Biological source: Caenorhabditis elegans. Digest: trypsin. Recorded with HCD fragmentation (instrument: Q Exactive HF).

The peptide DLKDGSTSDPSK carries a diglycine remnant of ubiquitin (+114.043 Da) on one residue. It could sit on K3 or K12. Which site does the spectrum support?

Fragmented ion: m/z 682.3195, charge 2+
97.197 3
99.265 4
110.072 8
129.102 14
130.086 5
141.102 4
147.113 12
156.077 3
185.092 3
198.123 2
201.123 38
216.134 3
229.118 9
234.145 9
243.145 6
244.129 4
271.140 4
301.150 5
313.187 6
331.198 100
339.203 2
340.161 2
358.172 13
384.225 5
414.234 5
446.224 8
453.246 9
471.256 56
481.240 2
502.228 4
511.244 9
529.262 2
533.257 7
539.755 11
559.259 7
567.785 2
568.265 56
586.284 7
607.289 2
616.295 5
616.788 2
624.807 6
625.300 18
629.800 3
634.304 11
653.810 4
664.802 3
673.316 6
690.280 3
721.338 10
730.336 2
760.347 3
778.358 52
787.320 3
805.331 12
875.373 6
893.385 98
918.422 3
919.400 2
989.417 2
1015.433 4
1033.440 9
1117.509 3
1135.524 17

Ion(s) y3 at 331.198, b3 at 471.256 and y9 at 893.385: match for K3, no match for K12. The site is K3, that is, DLK(+114.04)DGSTSDPSK.

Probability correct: 99%
Annotation: y1 (147.113), y2 (234.145), y3 (331.198), y4 (446.224), y5 (533.257), y6 (634.304), y7 (721.338), y8 (778.358), y9 (893.385), y10 (1135.524), y10^2 (568.265), y11^2 (624.807), b2 (229.118), b3 (471.256), b4 (586.284), b6 (730.336), b8 (918.422), b9 (1033.440), y1-H2O (129.102), y1-NH3 (130.086), y2-H2O (216.134), y3-H2O (313.187), y6-H2O (616.295), y8-H2O (760.347), y9-H2O (875.373), y10-H2O (1117.509), y10-H2O^2 (559.259), b3-H2O (453.246), b5-H2O (625.300), b9-H2O (1015.433), a2 (201.123), p-H2O^2 (673.316), PS internal (185.092), K(+114.04)D internal (358.172), K(+114.04)DGS internal (502.228)